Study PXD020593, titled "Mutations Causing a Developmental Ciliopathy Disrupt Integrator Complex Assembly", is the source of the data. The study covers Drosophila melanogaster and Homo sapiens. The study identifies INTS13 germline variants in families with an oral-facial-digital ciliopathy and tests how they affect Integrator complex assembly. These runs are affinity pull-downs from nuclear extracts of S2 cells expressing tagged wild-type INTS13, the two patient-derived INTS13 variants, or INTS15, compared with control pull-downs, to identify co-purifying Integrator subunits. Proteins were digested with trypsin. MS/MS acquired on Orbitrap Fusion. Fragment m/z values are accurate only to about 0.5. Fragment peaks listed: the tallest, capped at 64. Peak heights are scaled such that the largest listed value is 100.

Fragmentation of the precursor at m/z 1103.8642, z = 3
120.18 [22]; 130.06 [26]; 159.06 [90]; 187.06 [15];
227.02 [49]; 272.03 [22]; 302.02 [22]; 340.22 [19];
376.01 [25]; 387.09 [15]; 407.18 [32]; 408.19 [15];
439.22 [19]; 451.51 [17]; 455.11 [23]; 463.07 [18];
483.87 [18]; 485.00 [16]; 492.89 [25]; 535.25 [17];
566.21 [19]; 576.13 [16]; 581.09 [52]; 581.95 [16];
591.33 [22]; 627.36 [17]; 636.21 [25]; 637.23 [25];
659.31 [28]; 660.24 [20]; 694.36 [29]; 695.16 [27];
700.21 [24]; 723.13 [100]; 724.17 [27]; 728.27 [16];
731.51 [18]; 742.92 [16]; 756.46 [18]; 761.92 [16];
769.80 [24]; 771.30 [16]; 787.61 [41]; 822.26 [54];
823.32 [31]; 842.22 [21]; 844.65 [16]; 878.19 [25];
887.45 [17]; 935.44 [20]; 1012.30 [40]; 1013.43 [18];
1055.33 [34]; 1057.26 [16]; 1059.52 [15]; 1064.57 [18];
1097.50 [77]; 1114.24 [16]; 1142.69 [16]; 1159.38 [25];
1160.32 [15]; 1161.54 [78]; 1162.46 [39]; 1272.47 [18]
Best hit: SDQLFHNGLFIDWLSEMDPEIVSTQLM[Oxidation]K
Certainty: 99%
Could also be: none
PTMs: oxidation on M27; Calculated monoisotopic mass: 3308.5734 Da; Species: Drosophila melanogaster; Measured neutral mass: 3308.571 Da; Order not fixed by the main ion series: S1-H6, G8-L9, L14-S15, E16-D18, P19-E20, L26-K28
Assigned peaks: [(407.18, "y3"), (535.25, "y4"), (636.21, "y5"), (723.13, "y6"), (822.26, "y7"), (935.44, "y8"), (1161.54, "y10"), (581.09, "y10 2+"), (728.27, "b6"), (842.22, "b7"), (1012.30, "b9"), (1159.38, "b10"), (1272.47, "b11"), (694.36, "b12 2+"), (787.61, "b13 2+"), (887.45, "b15 2+"), (700.21, "a6"), (159.06, "imm. W"), (724.17, "y6 isotope"), (823.32, "y7 isotope"), (1013.43, "b9 isotope"), (1160.32, "b10 isotope"), (1162.46, "y10 isotope")]